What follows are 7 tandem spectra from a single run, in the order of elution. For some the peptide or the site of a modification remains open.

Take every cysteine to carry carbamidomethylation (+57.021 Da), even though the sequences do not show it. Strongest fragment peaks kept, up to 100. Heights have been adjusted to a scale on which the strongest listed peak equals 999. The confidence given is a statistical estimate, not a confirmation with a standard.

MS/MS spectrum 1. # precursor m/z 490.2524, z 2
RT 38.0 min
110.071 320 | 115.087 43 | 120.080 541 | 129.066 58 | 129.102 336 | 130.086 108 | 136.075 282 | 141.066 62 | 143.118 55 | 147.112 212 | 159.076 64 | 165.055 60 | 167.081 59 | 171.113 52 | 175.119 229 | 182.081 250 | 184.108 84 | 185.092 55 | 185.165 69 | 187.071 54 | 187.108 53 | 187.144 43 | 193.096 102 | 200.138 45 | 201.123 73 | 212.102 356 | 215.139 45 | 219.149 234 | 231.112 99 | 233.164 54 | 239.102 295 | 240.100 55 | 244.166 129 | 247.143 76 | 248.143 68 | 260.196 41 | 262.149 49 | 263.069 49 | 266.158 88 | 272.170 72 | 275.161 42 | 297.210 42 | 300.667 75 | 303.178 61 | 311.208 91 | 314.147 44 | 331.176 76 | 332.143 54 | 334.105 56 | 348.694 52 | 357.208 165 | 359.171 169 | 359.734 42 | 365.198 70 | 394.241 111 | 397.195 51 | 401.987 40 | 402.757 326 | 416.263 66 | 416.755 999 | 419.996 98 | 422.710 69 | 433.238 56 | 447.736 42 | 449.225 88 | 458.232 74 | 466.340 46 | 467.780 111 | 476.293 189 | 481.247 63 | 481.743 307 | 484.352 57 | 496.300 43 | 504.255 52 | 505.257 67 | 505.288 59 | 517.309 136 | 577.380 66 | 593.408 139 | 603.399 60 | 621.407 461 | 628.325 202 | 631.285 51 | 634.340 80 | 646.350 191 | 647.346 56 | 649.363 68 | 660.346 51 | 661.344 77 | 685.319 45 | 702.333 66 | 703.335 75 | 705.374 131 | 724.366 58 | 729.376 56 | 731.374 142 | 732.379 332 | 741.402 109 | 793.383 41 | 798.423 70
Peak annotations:
immonium H 110.071
immonium F 120.080
immonium Y 136.075
y1+ 182.081
y2+ 239.102
b2+ 266.158
b4+ 481.247
parent-NH3++ 481.743
b6+ 741.402
b7+ 798.423
Suggested sequence: KHSQFIGY
Confidence in the match: leaning, 65%
Not ruled out: none of these, doubtful, 35%

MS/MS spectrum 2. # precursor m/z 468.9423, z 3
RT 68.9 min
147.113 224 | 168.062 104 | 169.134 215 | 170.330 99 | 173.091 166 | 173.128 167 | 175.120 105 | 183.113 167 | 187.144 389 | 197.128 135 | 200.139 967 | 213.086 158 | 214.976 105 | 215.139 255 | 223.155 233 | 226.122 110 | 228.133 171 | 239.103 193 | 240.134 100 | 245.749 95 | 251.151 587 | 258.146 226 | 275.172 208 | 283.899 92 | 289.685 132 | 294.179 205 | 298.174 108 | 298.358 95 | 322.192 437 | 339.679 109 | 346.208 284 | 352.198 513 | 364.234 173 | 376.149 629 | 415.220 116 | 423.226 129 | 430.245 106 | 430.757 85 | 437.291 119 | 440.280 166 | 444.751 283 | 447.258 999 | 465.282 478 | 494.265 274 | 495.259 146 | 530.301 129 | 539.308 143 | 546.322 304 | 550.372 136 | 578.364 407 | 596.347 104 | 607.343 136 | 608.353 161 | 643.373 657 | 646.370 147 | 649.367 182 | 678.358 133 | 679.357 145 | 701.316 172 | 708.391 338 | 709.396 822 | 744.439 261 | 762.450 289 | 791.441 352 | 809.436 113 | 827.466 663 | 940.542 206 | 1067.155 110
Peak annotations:
y1+ 147.113
internal TA 173.091
a2+ 187.144
b2-H2O+ 197.128
b2+ 215.139
internal IH-CO 223.155
internal IH 251.151
y2-NH3+ 258.146
y2+ 275.172
b5++ 289.685
internal LPS 298.174
y6++ 322.192
y3+ 346.208
internal TIH 352.198
internal IHL 364.234
y4+ 447.258
b4+ 465.282
y10-H2O++ 530.301
y10++ 539.308
y5+ 546.322
a5+ 550.372
b5+ 578.364
y6+ 643.373
y12++ 646.370
b7-H2O+ 744.439
b7+ 762.450
y8-H2O+ 809.436
y8+ 827.466
y9+ 940.542
Suggested sequence: ITIHLPSPVTAQK
Confidence in the match: confident, 99%
Not ruled out: none close

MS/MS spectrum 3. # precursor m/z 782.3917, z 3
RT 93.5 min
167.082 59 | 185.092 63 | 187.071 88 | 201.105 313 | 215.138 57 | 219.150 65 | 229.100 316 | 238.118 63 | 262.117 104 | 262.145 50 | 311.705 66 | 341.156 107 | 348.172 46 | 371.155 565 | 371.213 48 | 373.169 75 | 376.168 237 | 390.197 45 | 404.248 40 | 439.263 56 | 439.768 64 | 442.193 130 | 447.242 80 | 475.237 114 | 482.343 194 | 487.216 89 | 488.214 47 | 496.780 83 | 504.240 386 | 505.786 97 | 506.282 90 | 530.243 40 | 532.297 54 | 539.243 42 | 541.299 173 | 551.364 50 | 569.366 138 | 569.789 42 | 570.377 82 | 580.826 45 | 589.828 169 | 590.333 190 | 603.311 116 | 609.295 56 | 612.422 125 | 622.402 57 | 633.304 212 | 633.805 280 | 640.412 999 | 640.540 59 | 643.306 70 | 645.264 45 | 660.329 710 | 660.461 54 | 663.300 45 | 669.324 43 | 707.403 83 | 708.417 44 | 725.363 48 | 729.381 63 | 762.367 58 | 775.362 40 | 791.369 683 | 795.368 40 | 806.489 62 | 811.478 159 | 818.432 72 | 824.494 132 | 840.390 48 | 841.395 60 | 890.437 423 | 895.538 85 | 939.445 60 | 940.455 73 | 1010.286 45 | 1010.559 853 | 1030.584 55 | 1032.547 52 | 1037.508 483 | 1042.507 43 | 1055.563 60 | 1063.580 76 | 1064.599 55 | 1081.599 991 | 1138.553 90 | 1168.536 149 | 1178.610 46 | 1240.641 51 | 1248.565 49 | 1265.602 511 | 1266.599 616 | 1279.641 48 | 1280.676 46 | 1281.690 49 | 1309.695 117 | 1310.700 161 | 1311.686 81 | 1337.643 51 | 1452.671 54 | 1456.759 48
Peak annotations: -
Suggested sequence: unidentified

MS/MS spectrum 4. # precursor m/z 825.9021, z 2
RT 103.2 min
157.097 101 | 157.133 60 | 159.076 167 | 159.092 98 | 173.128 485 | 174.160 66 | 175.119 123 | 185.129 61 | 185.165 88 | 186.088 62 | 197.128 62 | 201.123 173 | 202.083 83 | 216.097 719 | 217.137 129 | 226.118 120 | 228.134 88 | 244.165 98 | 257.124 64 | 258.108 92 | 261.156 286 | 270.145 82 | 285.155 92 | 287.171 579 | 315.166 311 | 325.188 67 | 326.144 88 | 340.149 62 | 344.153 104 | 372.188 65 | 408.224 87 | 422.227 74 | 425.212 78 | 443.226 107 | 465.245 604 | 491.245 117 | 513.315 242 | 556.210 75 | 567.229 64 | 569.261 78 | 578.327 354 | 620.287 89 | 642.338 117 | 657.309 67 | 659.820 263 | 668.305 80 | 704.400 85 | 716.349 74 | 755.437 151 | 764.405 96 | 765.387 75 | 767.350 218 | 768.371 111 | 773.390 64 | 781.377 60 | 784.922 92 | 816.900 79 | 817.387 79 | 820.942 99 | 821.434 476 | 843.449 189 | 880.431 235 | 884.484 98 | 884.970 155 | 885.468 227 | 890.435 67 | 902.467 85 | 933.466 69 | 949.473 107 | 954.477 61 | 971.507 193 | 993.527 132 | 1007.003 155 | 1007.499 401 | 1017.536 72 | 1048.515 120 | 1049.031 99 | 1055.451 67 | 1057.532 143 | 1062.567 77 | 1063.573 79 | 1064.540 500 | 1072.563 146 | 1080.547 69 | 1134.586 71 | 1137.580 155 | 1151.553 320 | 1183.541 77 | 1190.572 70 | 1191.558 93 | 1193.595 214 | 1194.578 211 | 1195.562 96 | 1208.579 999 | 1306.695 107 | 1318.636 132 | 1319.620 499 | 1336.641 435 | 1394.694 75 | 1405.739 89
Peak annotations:
internal GV 157.097
b2+ 159.076
immonium W 159.092
internal QG 186.088
internal GSG 202.083
b3+ 216.097
internal VQ 228.134
y2+ 261.156
internal GVQ 285.155
a4+ 287.171
b4+ 315.166
internal VQGS 372.188
y3+ 408.224
b5-H2O+ 425.212
b5+ 443.226
y4+ 465.245
b7-H2O+ 569.261
y5+ 578.327
y12-H2O++ 659.820
y6+ 764.405
y15-H2O++ 773.390
parent-H2O++ 816.900
parent-NH3++ 817.387
y7+ 821.434
y8+ 1007.499
b11-H2O+ 1055.451
y9+ 1064.540
y10+ 1151.553
y11-H2O+ 1190.572
y11-NH3+ 1191.558
y11+ 1208.579
y12-H2O+ 1318.636
y12-NH3+ 1319.620
y12+ 1336.641
Suggested sequence: SAGVQGSGWGWLGFNK
Confidence in the match: confident, 99%
Not ruled out: none close

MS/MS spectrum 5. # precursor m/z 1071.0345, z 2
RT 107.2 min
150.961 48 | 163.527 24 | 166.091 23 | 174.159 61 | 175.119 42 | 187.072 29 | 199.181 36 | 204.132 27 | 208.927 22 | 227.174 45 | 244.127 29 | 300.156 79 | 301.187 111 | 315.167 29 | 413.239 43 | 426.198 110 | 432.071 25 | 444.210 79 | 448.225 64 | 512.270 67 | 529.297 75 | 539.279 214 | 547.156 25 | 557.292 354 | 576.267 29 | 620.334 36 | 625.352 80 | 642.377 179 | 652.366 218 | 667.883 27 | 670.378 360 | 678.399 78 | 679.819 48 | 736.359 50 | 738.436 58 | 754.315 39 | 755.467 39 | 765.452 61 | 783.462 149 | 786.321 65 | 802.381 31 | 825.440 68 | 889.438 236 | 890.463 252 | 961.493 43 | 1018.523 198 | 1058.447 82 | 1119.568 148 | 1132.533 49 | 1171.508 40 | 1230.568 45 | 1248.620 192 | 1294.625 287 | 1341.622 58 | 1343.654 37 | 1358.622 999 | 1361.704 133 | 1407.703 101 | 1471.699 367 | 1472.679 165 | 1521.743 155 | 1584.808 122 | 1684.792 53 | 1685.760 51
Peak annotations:
internal GE 187.072
internal LI-CO 199.181
y2+ 204.132
internal LI 227.174
internal LGE 300.156
y3+ 301.187
b4+ 315.167
internal LGEL 413.239
b5-H2O+ 426.198
b5+ 444.210
y4+ 448.225
a6+ 529.297
b6-H2O+ 539.279
b6+ 557.292
b7-H2O+ 652.366
b7+ 670.378
y13++ 679.819
y14++ 736.359
a8+ 755.467
b8-H2O+ 765.452
b8+ 783.462
y9+ 889.438
y20-H2O++ 1018.523
y11+ 1132.533
y13-CH4SO+ 1294.625
y13-NH3+ 1341.622
y13+ 1358.622
y14+ 1471.699
y15+ 1584.808
Suggested sequence: SGLGELILPENEPGSSIM[+15.9949]PGK
Confidence in the match: doubtful, 35%
Not ruled out: none of these, leaning, 65%

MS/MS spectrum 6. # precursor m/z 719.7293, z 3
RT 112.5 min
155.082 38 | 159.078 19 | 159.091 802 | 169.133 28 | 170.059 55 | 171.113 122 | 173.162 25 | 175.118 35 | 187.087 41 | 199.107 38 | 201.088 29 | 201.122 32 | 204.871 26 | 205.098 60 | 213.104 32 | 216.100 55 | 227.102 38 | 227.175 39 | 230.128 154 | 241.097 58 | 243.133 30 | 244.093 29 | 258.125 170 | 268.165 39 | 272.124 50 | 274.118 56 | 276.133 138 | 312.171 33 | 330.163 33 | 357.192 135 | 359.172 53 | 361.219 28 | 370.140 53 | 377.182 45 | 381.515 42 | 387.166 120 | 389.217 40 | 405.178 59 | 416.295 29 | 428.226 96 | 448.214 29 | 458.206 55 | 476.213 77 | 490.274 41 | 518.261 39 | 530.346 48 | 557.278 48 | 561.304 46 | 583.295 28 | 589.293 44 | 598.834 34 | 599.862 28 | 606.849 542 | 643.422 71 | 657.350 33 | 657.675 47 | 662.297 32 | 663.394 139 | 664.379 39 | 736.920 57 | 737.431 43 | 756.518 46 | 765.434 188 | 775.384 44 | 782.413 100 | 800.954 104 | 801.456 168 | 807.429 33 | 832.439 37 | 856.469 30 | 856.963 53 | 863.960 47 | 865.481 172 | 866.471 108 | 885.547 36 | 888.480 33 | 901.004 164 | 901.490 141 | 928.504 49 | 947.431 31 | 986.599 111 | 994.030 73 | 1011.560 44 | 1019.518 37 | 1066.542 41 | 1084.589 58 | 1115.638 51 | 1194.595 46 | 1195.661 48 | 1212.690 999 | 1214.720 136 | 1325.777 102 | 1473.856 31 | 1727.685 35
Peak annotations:
immonium W 159.091
b2+ 171.113
internal PE-CO 199.107
internal AE 201.088
internal GF 205.098
internal PE 227.102
internal LL 227.175
internal WA-CO 230.128
internal EL 243.133
internal WA 258.125
internal AEA 272.124
internal AGF 276.133
b3+ 357.192
internal WAE 387.166
internal AGFL 389.217
internal EAGF 405.178
y3+ 416.295
b4+ 428.226
y4+ 530.346
b5+ 557.278
y10++ 606.849
y5+ 643.422
y11++ 663.394
y12++ 736.920
y6+ 756.518
y13++ 765.434
y14++ 800.954
y14++ iso1 801.456
y15-H2O++ 856.469
y15-NH3++ 856.963
y15++ 865.481
y7+ 885.547
y16++ 901.004
y8+ 986.599
y17++ 994.030
y9+ 1115.638
y10-NH3+ 1195.661
y10+ 1212.690
y11+ 1325.777
Suggested sequence: AVWAEAGFLPETELLNLRK
Confidence in the match: confident, 99%
Not ruled out: none close

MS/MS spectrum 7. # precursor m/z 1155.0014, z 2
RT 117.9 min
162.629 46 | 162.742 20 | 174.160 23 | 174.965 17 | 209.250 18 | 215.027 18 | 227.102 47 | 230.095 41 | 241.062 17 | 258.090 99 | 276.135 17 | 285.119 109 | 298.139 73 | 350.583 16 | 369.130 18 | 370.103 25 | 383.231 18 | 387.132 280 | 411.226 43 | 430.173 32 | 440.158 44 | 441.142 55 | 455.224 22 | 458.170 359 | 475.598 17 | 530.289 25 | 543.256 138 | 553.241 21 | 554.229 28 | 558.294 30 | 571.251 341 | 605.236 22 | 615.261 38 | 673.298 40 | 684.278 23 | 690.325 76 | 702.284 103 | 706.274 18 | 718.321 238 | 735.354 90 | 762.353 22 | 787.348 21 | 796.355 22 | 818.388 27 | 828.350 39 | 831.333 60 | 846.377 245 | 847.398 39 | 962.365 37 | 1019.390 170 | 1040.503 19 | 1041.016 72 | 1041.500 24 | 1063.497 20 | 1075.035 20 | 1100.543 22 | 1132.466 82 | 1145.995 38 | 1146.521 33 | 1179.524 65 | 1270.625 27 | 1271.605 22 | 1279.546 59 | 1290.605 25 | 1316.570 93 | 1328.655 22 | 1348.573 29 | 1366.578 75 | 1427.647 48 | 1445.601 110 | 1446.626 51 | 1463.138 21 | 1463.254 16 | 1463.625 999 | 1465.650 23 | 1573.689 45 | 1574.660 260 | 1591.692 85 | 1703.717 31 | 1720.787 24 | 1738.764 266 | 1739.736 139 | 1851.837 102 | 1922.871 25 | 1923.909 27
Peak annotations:
internal PE 227.102
a2+ 230.095
b2+ 258.090
internal FQ 276.135
y2+ 285.119
internal PEA 298.139
b3+ 387.132
internal PEAL 411.226
a4+ 430.173
b4-H2O+ 440.158
y4+ 455.224
b4+ 458.170
a5+ 543.256
b5-H2O+ 553.241
internal PEALF 558.294
b5+ 571.251
y5+ 615.261
y6-H2O+ 684.278
a6+ 690.325
y6+ 702.284
b6+ 718.321
y14-H2O++ 787.348
y14++ 796.355
a7+ 818.388
y7+ 831.333
b7+ 846.377
y8+ 962.365
y9+ 1019.390
y10+ 1132.466
parent-H2O++ 1145.995
y11+ 1279.546
b11+ 1290.605
y12-H2O+ 1348.573
y12+ 1366.578
y13-H2O+ 1445.601
y13+ 1463.625
y14-H2O+ 1573.689
y14-NH3+ 1574.660
y14+ 1591.692
y15+ 1738.764
y16+ 1851.837
y17+ 1922.871
Suggested sequence: CPEALFQPSFLGMESCGIHE
Confidence in the match: confident, 99%
Not ruled out: none close

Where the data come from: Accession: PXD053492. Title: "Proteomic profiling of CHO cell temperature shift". Taxonomy: Cricetulus griseus. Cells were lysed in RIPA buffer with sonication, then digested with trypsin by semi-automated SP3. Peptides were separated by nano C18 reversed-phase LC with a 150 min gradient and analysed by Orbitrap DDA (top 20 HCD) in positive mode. Sample details: strain: CHO-K1 (monoclonal antibody producing); material: cells; medium: SFM-II; treatment: temperature shift to 31 °C. For digestion, trypsin was used. Acquired on Orbitrap Eclipse with HCD.